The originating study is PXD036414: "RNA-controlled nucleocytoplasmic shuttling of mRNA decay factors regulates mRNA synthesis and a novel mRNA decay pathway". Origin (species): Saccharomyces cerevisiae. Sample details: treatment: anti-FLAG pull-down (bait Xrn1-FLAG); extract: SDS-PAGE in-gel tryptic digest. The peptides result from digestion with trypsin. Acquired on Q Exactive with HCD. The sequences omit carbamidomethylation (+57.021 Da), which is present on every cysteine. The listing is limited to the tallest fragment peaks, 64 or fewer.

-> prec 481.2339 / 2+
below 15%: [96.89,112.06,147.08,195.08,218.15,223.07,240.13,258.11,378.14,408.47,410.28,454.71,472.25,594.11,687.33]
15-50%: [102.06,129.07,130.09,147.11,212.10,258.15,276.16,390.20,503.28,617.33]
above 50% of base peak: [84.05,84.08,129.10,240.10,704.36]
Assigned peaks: 147.11 y1+ +K, 276.16 y2+ +E, 390.20 y3+ +N, 503.28 y4+ +L, 617.33 y5+ +N, 704.36 y6+ +S, 258.11 b2+ +EQ, 129.10 y1-H2O+, 130.09 y1-NH3+, 258.15 y2-H2O+, 687.33 y6-NH3+, 240.10 b2-H2O+, 102.06 a1+, 84.05 immonium E-H2O, 84.08 immonium K-NH3
Best hit: EQSNLNEK
Estimated confidence: almost certain, 99%
PTMs: none | Formula: C38H64N12O17 | Calculated monoisotopic mass: 960.4512 Da | Precursor error: +2.1 ppm | Matched intensity: 76% | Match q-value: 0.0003 | Source protein: RNA polymerase-associated protein CTR9 (CTR9, P89105) | Location: 433-440 | Observed mass: 960.453 Da